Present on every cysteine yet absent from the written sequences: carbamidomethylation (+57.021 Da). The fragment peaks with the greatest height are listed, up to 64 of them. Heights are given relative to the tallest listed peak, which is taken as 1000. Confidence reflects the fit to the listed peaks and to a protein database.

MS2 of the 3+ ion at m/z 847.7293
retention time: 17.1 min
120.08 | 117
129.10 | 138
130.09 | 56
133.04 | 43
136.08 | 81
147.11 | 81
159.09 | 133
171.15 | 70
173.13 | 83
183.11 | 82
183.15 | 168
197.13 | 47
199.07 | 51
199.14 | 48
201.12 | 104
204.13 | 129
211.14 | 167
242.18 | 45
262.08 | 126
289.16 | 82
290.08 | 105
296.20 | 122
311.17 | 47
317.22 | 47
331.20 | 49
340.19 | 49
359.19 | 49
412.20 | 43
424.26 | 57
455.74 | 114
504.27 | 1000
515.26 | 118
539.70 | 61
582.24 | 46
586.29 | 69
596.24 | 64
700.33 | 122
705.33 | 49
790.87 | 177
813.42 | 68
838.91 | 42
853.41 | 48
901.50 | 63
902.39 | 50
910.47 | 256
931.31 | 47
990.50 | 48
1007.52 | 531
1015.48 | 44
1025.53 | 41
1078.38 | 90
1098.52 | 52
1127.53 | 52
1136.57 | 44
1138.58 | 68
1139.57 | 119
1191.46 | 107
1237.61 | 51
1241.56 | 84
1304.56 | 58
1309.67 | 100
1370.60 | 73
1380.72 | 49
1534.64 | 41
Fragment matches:
y9^2+ 504.27
y9 1007.52
y8 910.47
internal-PL-28 183.15
internal-PL 211.14
a2 262.08
y6 700.33
y4 515.26
immonium F 120.08
y8^2+ 455.74
b2 290.08
y2 289.16
immonium Y 136.08
y5 586.29
y7 813.42
b9^2+ 596.24
b8^2+ 539.70
b10 1304.56
y11 1237.61
y9-17 990.50
b7 931.31
y10 1136.57
a1 133.04
b12 1534.64
Candidate: CEPEDHYFLLTEPPLNAPENR (prob. 0.99)
Chemical formula: C112H165N29O37S; Theoretical neutral mass: 2540.1642 Da; Precursor mass error: +0.7 ppm; Bonds covered: 13 of 20; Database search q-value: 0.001; Source protein: Actin-related protein 3 (arpC, P42528); Precursor neutral mass: 2540.166 Da; Order taken from the database: C1-E2, P3-Y7, P18-E19, N20-R21

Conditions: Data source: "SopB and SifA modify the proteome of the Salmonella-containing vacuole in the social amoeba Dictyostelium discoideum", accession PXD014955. The study covers Dictyostelium discoideum and Salmonella enterica subsp. enterica serovar Typhimurium str. 14028S. Experimental condition: fraction: gel slice 6. The peptides come from proteins digested with trypsin. MS/MS on Q Exactive, fragmentation by HCD.